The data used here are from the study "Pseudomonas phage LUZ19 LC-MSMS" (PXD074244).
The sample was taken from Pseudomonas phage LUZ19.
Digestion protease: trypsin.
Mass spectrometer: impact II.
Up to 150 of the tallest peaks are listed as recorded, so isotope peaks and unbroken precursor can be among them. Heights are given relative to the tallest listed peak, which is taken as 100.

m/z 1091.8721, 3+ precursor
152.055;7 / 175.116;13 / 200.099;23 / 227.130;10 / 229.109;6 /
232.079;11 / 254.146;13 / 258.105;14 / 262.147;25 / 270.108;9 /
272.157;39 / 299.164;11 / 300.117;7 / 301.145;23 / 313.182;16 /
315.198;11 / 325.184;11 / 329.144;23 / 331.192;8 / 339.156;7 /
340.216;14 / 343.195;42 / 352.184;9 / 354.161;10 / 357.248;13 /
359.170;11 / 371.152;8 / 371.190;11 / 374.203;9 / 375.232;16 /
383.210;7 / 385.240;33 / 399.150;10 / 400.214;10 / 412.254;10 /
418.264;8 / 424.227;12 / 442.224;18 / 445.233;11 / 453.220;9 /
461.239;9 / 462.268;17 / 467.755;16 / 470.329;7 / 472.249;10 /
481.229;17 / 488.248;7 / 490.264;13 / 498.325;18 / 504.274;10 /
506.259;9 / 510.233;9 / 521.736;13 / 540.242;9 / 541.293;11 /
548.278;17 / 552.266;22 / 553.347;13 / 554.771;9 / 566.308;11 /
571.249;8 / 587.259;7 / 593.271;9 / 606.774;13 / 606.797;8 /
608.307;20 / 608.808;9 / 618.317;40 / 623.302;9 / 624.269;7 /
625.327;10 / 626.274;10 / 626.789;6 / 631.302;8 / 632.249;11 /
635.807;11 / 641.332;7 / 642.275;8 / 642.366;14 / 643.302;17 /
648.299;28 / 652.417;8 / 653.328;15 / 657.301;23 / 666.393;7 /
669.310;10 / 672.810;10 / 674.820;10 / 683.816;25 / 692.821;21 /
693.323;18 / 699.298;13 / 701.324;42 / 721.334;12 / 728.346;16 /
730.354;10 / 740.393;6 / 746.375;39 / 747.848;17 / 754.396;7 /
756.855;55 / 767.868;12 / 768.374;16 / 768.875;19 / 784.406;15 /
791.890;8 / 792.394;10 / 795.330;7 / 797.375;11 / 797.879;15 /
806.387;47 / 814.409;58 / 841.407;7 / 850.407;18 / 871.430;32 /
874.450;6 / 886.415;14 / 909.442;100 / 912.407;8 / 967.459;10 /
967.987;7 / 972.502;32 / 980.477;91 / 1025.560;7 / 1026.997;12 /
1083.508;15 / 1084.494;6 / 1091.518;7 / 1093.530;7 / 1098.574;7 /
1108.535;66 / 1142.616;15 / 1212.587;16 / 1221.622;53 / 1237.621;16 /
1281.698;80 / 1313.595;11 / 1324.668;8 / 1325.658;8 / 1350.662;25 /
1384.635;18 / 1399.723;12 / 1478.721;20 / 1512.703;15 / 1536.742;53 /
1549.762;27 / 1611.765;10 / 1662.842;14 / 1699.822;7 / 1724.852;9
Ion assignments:
y1 +R 175.116
y2 +S 262.147
y3 +L 375.232
y4 +E 504.274
y5 +N 618.317
y6 +Q 746.375
y7 +Y 909.442
y8 +A 980.477
y9 +Q 1108.535
y9^2+ 554.771
y10 +L 1221.622
y11 +E 1350.662
y12 +Q 1478.721
y13 +A 1549.762
y14 +I 1662.842
b6 701.324
b7 +I 814.409
b8 +G 871.430
b10 +PD 1083.508
b11^2+ +E 606.774
b12 +T 1313.595
b12^2+ 657.301
b13 +A 1384.635
b13^2+ 692.821
b14 +Q 1512.703
b14^2+ 756.855
b15 +V 1611.765
b15^2+ 806.387
b16 +I 1724.852
b19^2+ +AQE 1026.997
y5-NH3^2+ 301.145
y17-NH3^2+ 972.502
b12-H2O^2+ 648.299
b13-H2O^2+ 683.816
b14-H2O^2+ 747.848
b15-H2O^2+ 797.375
b15-NH3^2+ 797.879
int QE 258.105
int GPD 270.108
int AQE 329.144
int QEL 371.190
int GPDE 399.150
int AQVI 412.254
int PDETAQ 642.275
b13^2+ M+1 693.323
Possible identities:
1. AVYTHEIGPDETAQVIAQELQAYQNELSR	0.99
Chemical formula: C142H221N39O50
Precursor error: -0.1 ppm
Share of listed intensity explained: 47%
Backbone bonds with an ion: 22 of 28
Protein: Tail tubular protein A (gp33, A9J7B9)
Neutral mass: 3272.594 Da